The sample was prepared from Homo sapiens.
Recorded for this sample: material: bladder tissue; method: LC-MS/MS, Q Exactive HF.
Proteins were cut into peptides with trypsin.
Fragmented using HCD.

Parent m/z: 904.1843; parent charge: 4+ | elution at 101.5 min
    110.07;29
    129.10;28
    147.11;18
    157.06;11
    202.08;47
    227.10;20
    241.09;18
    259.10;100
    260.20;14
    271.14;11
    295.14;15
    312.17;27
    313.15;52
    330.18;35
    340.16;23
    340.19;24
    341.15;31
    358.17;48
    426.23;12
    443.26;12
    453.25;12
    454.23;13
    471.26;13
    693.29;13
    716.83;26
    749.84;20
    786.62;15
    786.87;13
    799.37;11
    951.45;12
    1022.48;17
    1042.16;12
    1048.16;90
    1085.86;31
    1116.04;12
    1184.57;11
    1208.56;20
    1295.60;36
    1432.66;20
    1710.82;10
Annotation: 147.11 = y1 +K | 260.20 = y2 +L | 951.45 = y8 | 1022.48 = y9 +A | 1208.56 = y10 +W | 1295.60 = y11 +S | 1432.66 = y12 +H | 716.83 = y12^2+ | 1116.04 = y20^2+ | 1184.57 = y21^2+ +H | 1048.16 = y27^3+ | 1085.86 = y28^3+ +L | 202.08 = b2 +SN | 259.10 = b3 +G | 358.17 = b4 +V | 471.26 = b5 +L | 129.10 = y1-H2O | 241.09 = b3-H2O | 340.16 = b4-H2O | 341.15 = b4-NH3 | 453.25 = b5-H2O | 454.23 = b5-NH3 | 330.18 = a4 | 443.26 = a5 | 227.10 = int. PE | 271.14 = int. NGV | 340.19 = int. LPE | 110.07 = immonium H
Peptide call: SNGVLPELFQC[Carbamidomethyl]HGTADELVLHSWAEETNSMLK selected as M+1 (probable, 90%)
Theoretical neutral mass: 3611.7025 Da | Share of listed intensity explained: 78% | Bond coverage: 13 of 31 | From protein: Lysophospholipase-like protein 1 (LYPLAL1, Q5VWZ2) | Position in protein: 164-195 | Organism: Homo sapiens | Stretches of unproven order: S1-N2, P6-C11, G13-L20, E25-M30